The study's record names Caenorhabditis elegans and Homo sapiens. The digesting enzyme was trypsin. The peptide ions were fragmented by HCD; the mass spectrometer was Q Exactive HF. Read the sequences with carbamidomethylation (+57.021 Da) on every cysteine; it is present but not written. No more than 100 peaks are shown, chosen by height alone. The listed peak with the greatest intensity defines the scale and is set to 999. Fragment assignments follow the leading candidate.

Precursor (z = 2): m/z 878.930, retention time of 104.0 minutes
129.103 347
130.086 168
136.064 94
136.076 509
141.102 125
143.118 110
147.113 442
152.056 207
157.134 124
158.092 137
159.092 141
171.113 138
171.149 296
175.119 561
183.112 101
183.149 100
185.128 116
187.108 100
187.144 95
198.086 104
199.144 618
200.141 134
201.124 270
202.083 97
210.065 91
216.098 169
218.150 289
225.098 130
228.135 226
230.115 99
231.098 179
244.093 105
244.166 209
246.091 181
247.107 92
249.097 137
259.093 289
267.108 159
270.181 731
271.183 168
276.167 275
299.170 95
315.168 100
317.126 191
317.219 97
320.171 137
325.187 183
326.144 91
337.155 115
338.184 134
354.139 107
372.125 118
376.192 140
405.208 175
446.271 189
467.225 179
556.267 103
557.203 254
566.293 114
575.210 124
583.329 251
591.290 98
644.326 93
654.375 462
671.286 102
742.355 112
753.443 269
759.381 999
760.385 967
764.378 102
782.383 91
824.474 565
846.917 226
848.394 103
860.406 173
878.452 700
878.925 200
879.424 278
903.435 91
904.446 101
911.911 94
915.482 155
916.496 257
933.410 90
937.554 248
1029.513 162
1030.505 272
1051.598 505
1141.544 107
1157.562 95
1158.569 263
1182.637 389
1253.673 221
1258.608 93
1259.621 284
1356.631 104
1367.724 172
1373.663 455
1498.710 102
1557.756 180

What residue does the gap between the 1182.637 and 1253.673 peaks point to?
The residue mass of alanine (A) is 71.037, which matches the gap of 71.036.

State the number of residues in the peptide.
The peptide has 16 residues.

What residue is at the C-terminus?
Arginine (R)

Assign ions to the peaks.
| m/z | ion |
|---|---|
| 175.119 | y1 +R |
| 446.271 | y4 +SLA |
| 583.329 | y5 +H |
| 654.375 | y6 +A |
| 753.443 | y7 +V |
| 824.474 | y8 +A |
| 937.554 | y9 +L |
| 1051.598 | y10 +N |
| 1182.637 | y11 +M |
| 1253.673 | y12 +A |
| 1367.724 | y13 +N |
| 259.093 | b2 +EE |
| 575.210 | b5 +MNA |
| 158.092 | y1-NH3 |
| 372.125 | b3-H2O |
| 557.203 | b5-H2O |
| 231.098 | a2 |
| 878.925 | precursor++ |
| 299.170 | int. NLA |
| 317.126 | int. MNA |
| 320.171 | int. HSL-H2O |
| 338.184 | int. HSL |
| 879.424 | precursor++ M+1 |

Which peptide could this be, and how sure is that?
EEMNAMNLAVAHSLAR
Reliability: 99%
Alternatives: none

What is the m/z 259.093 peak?
That's b2 at m/z 259.093, in other words the first 2 residues (EE), charge 1+.

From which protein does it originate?
Nop domain-containing protein (nol-58, O45012, Caenorhabditis elegans), residues 131 to 146.